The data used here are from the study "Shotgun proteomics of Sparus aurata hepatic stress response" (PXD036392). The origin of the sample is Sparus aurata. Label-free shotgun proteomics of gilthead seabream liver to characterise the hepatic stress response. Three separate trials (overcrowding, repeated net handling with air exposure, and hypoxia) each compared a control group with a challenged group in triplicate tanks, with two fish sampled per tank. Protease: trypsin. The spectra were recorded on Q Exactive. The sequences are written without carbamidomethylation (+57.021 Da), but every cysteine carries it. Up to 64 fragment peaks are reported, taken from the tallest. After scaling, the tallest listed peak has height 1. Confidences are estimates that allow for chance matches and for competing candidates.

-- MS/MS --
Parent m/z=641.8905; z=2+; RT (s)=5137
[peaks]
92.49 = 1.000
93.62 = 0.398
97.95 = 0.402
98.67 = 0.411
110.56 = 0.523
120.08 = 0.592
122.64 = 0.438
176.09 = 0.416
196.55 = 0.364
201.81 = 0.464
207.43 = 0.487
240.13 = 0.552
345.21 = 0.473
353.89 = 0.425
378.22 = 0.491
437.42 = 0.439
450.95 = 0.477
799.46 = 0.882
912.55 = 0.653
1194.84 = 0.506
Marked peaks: y(3)+ at 345.21
ID: RAIIPHIHPTK - 60%